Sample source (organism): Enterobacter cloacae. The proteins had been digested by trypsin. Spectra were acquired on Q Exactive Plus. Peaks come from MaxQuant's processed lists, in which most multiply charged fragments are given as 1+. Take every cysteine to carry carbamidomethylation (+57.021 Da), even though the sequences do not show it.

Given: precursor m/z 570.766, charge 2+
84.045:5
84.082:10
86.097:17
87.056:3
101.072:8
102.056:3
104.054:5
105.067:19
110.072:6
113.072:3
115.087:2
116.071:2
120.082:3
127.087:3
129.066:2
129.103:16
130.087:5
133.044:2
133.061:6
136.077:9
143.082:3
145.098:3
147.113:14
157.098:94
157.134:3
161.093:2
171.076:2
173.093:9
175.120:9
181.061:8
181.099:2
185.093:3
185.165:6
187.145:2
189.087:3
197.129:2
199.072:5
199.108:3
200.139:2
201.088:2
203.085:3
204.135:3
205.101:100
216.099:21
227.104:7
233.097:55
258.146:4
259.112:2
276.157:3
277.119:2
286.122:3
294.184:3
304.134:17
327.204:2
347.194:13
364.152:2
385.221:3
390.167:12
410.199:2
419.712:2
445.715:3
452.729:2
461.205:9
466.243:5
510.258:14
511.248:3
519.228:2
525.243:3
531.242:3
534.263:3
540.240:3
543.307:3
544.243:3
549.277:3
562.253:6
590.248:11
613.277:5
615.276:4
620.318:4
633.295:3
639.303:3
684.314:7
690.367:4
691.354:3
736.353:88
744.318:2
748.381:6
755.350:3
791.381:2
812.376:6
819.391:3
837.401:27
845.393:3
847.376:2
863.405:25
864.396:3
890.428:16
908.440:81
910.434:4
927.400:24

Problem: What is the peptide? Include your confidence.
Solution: TMATPEYAEK 99%

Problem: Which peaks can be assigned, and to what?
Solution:
  84.045 immonium E-H2O
  84.082 immonium K-NH3
  102.056 immonium E
  104.054 immonium M
  129.103 y1-H2O
  130.087 y1-NH3
  136.077 immonium Y
  145.098 internal-AT-CO
  147.113 y1
  173.093 internal-AT
  181.099 internal-TP-H2O
  199.108 internal-TP
  201.088 internal-AE
  203.085 internal-MA
  205.101 a2
  227.104 internal-PE
  233.097 b2
  258.146 y2-H2O
  276.157 y2
  286.122 b3-H2O
  304.134 b3
  347.194 y3
  364.152 internal-EYA
  390.167 internal-PEY
  410.199 y7-H2O^2+
  445.715 y8-H2O^2+
  461.205 internal-PEYA
  510.258 y4
  562.253 precursor-NH3^2+
  590.248 internal-PEYAE
  639.303 y5
  736.353 y6
  819.391 y7-H2O
  837.401 y7
  847.376 b8-H2O
  890.428 y8-H2O
  908.440 y8

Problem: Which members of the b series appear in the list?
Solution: b2 and b3.

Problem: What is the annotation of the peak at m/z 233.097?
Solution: Peak m/z 233.097 -> b2: the first 2 residues (TM), charge 1+.

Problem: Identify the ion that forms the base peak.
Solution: The annotation at m/z 205.101 is a2, which stands for the first 2 residues (TM), charge 1+, minus CO.

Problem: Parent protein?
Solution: Uncharacterized protein (HWQ14_14500, A0A7H8UG22), residues 231 to 240.